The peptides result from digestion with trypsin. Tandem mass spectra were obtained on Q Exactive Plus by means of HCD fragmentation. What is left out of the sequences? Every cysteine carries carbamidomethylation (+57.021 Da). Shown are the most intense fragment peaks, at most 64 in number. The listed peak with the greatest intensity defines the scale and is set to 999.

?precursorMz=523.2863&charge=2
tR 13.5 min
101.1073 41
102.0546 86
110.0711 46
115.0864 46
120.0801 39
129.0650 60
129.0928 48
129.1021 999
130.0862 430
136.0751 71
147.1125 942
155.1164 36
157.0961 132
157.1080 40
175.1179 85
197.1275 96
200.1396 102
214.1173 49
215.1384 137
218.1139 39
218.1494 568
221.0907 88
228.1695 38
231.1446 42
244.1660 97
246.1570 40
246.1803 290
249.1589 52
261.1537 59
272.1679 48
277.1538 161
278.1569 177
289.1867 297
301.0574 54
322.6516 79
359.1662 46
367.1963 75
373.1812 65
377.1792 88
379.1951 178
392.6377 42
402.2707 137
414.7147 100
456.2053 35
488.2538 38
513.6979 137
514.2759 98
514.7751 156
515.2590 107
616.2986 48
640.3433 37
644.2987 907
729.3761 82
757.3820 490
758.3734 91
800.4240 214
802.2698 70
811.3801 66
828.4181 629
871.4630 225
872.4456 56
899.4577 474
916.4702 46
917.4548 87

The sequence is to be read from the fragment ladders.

The precursor ion (m/z 523.2863, charge 2+) has a neutral mass of 1044.558 Da.

In the y series, reading runs from the C-terminus and begins at water plus a proton (19.018):
y1 147.1125: +128.0947 = K
y2 218.1494: +71.0369 = A
y3 289.1867: +71.0373 = A
y4 402.2707: +113.0840 = L/I
From: last y ion; to: whole peptide (MH+); difference: 643.29 = a gap, not read here

b-ion ladder, read starting at the N-terminus, from a single proton (1.007):
b(n) 373.1812: +372.1739 = a mass that would fit W + W
b(n) 515.2590: +142.0778 = a mass that would fit A + A
b(n) 644.2987: +129.0397 = E
b(n) 757.3820: +113.0833 = L/I
b(n) 828.4181: +71.0361 = A
b(n) 899.4577: +71.0396 = A
From the final b ion to the full peptide (MH+, water subtracted): 128.10 = K

Result: {372.1739}{142.0778}ELAAK, incomplete where a mass is shown. I and L are not distinguished.

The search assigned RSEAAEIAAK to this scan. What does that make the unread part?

RSE weighs 372.176, for the gap of 372.1739.
AA weighs 142.074, for the gap of 142.0778.
Its calculated mass is 1044.556 Da, and the precursor gives 1044.558.

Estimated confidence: 0.99
Assigned peaks:
* 101.1073 = immonium K
* 102.0546 = immonium E
* 129.1021 = y1-H2O
* 130.0862 = y1-NH3
* 147.1125 = y1
* 200.1396 = y2-H2O
* 218.1494 = y2
* 289.1867 = y3
* 322.6516 = b6++
* 373.1812 = b3
* 379.1951 = b7++
* 402.2707 = y4
* 414.7147 = b8++
* 514.2759 = prec-H2O++
* 514.7751 = prec-NH3++
* 515.2590 = b5
* 644.2987 = b6
* 757.3820 = b7
* 800.4240 = a8
* 828.4181 = b8
* 871.4630 = a9
* 899.4577 = b9